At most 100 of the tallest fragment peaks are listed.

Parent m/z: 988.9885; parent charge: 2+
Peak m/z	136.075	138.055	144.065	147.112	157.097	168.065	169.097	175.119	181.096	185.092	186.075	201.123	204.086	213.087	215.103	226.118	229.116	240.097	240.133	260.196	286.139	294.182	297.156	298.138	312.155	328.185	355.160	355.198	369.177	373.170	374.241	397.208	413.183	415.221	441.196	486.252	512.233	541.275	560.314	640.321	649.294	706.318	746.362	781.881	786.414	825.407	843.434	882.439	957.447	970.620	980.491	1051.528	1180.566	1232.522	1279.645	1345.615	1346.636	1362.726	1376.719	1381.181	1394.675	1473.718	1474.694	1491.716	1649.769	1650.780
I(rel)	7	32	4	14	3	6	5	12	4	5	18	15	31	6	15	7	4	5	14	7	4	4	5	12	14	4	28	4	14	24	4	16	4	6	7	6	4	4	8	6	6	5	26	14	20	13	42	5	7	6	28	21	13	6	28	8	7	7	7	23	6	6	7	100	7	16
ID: VDISAPDVEAHGPEWNLK 99%
Chemical formula: C88H133N23O29; Monoisotopic mass: 1975.9640 Da; Mass error: -0.8 ppm; Intensity explained: 59%; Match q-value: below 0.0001; Measured neutral mass: 1975.962 Da; Order not shown by the fragments: V1-D2, P13-E14
Fragment annotation: {"y1": 147.112, "int(AP)": 169.097, "int(PD-CO)": 185.092, "int(IS)": 201.123, "int(PD)": 213.087, "b2": 215.103, "int(DI)": 229.116, "y2": 260.196, "int(PDV)": 312.155, "b3": 328.185, "y3": 374.241, "b4-H2O": 397.208, "int(PEW)": 413.183, "b4": 415.221, "int(PDVE)": 441.196, "b5": 486.252, "int(PDVEA)": 512.233, "y4": 560.314, "y11^2": 640.321, "int(PDVEAH)": 649.294, "y13^2": 746.362, "y14^2": 781.881, "y6": 786.414, "y15^2": 825.407, "y7": 843.434, "y8": 980.491, "y9": 1051.528, "y10": 1180.566, "y11": 1279.645, "y12": 1394.675, "y13-H2O": 1473.718, "y13-NH3": 1474.694, "y13": 1491.716, "y15": 1649.769}

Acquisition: The study's record names Macaca mulatta and Rattus norvegicus. Experimental condition: material: dorsolateral prefrontal cortex; time: 25.3 years of age; age group: aged; extract: heat-stable fraction, total lysate (unenriched). Cleavage enzyme: trypsin. Data were collected on Q Exactive.